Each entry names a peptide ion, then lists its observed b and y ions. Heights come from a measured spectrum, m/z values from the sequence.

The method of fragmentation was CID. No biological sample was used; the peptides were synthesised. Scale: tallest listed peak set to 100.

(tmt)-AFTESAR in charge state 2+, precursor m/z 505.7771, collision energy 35
175.119 36 y1
231.619 21 y4²⁺
246.156 29 y2
282.143 14 y5²⁺
301.207 21 b1
333.188 64 y3
448.276 36 b2
462.231 50 y4
549.323 36 b3
563.278 21 y5
678.366 100 b4
710.347 36 y6
765.398 43 b5
836.435 50 b6

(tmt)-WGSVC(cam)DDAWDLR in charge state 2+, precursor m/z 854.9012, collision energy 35
288.203 45 y2
388.190 3 y6²⁺
403.230 2 y3
416.250 7 b1
473.271 5 b2
560.303 8 b3
589.309 2 y4
618.769 2 y10²⁺
659.371 10 b4
660.346 56 y5
775.373 36 y6
819.402 10 b5
890.400 4 y7
934.429 44 b6
1049.456 72 b7
1050.431 23 y8
1120.493 13 b8
1149.499 5 y9
1236.531 4 y10
1293.553 19 y11
1306.572 6 b9
1421.599 100 b10
1534.683 6 b11

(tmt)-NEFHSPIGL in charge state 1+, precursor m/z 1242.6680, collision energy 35
399.260 1 y4
473.256 16 b2
620.324 22 b3
623.351 4 y6
757.383 45 b4
770.420 4 y7
844.415 100 b5
899.462 2 y8
941.468 3 b6
1054.552 35 b7
1111.573 18 b8

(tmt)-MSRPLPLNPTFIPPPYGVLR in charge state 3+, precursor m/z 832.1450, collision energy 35
401.235 2 y7²⁺
449.761 5 y8²⁺
569.834 5 b8²⁺
618.360 2 b9²⁺
668.884 12 b10²⁺
704.409 4 y6
742.418 29 b11²⁺
798.960 32 b12²⁺
801.462 6 y7
814.481 100 b5
898.515 38 y8
1011.599 4 y9
1138.660 4 b8
1158.667 3 y10
1160.658 1 b19²⁺
1356.767 2 y12
1596.913 2 b12

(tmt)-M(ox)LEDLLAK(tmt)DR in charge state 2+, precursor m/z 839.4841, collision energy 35
377.206 7 b1
472.808 10 y6²⁺
490.290 2 b2
530.322 5 y7²⁺
594.843 2 y8²⁺
619.332 12 b3
647.404 7 y3
651.385 8 y9²⁺
694.915 3 b8²⁺
718.441 10 y4
734.359 44 b4
752.428 61 b9²⁺
847.443 6 b5
944.609 100 y6
960.527 7 b6
1031.564 2 b7
1059.636 13 y7
1188.679 11 y8
1301.763 16 y9
1503.849 40 b9

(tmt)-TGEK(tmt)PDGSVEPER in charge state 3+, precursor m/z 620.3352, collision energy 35
175.119 1 y1
331.218 1 b1
401.214 20 y3
437.774 10 b4²⁺
486.300 2 b5²⁺
517.282 7 b3
543.813 100 b6²⁺
572.324 2 b7²⁺
665.374 8 b9²⁺
671.862 5 y10²⁺
716.357 3 y6
729.896 48 b10²⁺
764.894 5 y12²⁺
773.379 52 y7
778.422 1 b11²⁺
842.943 14 b12²⁺
874.540 1 b4
888.406 1 y8
985.458 4 y9

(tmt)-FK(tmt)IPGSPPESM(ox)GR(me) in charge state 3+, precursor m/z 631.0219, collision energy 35
246.156 1 y2
353.663 17 y6²⁺
367.752 41 b2²⁺
377.239 4 b1
393.191 2 y3
402.189 11 y7²⁺
424.294 100 b3²⁺
472.820 3 b4²⁺
480.223 10 y4
501.331 16 b5²⁺
522.743 7 y10²⁺
544.847 47 b6²⁺
579.285 4 y11²⁺
593.373 5 b7²⁺
641.900 9 b8²⁺
706.319 47 y6
734.497 5 b2
749.937 8 b10²⁺
757.914 3 y12²⁺
803.372 20 y7
823.455 6 b11²⁺
847.581 14 b3
851.966 8 b12²⁺
890.404 3 y8
947.425 2 y9
1001.655 2 b5
1044.478 31 y10
1088.687 13 b6

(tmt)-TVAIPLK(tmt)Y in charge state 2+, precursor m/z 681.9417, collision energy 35
331.218 6 b1
430.286 13 b2
431.784 2 y5²⁺
501.323 49 b3
539.339 9 y2
591.405 30 b7²⁺
614.407 58 b4
652.423 3 y3
749.476 100 y4
824.544 3 b6
862.560 14 y5
933.597 15 y6
1032.666 7 y7

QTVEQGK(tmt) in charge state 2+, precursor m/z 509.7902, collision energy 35
230.114 17 b2
329.182 11 b3
345.703 11 y4²⁺
376.276 15 y1
395.237 9 y5²⁺
433.297 100 y2
445.761 6 y6²⁺
458.225 15 b4
561.356 45 y3
586.283 10 b5
643.305 2 b6
690.398 26 y4
789.467 14 y5

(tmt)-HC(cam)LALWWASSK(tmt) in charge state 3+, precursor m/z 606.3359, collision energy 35
356.194 4 b4²⁺
376.276 24 y1
404.232 6 y5²⁺
412.736 8 b5²⁺
463.308 22 y2
497.271 7 y6²⁺
505.776 49 b6²⁺
550.340 61 y3
553.813 3 y7²⁺
598.815 22 b7²⁺
621.377 39 y4
634.334 100 b8²⁺
677.850 27 b9²⁺
711.381 4 b4
721.366 12 b10²⁺
807.456 13 y5
824.465 13 b5
993.536 2 y6
1010.544 11 b6

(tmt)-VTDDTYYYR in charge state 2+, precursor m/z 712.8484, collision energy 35
329.239 11 b1
338.182 2 y2
383.182 1 y5²⁺
430.286 6 b2
498.209 1 y7²⁺
501.246 3 y3
545.313 59 b3
548.733 1 y8²⁺
660.340 100 b4
664.309 5 y4
761.388 8 b5
765.357 100 y5
880.384 59 y6
924.451 23 b6
995.411 8 y7
1087.515 23 b7
1096.458 25 y8
1250.578 16 b8

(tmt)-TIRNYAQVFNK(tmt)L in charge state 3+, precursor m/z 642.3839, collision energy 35
300.705 10 b3²⁺
331.218 3 b1
357.727 9 b4²⁺
425.273 7 y5²⁺
439.258 9 b5²⁺
444.302 3 b2
474.777 12 b6²⁺
489.360 20 y2
524.821 19 y7²⁺
538.806 100 b7²⁺
588.340 48 b8²⁺
600.403 12 b3
603.403 44 y3
661.875 27 b9²⁺
714.446 2 b4
718.896 19 b10²⁺
741.425 7 y10²⁺
750.471 74 y4
797.967 15 y11²⁺
849.540 30 y5
877.509 12 b5
897.525 6 b11²⁺
948.546 8 b6
977.598 9 y6
1048.635 5 y7
1076.605 12 b7
1175.673 7 b8
1211.699 5 y8
1322.742 4 b9
1325.741 2 y9
1436.785 3 b10

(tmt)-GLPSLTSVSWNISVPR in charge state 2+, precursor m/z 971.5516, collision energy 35
272.172 1 y2
287.192 11 b1
371.240 7 y3
400.276 46 b2
458.272 9 y4
497.328 3 b3
529.293 1 y9²⁺
571.356 17 y5
572.809 3 y10²⁺
584.361 13 b4
623.333 1 y11²⁺
679.875 2 y12²⁺
685.399 4 y6
697.445 10 b5
723.391 4 y13²⁺
798.492 18 b6
828.459 2 y15²⁺
871.478 14 y7
885.524 14 b7
958.510 26 y8
984.593 15 b8
1057.579 8 y9
1071.625 11 b9
1144.611 14 y10
1245.659 30 y11
1257.704 4 b10
1358.743 9 y12
1371.747 9 b11
1445.775 5 y13
1484.831 7 b12
1542.828 100 y14
1571.863 7 b13
1655.911 4 y15
1670.932 4 b14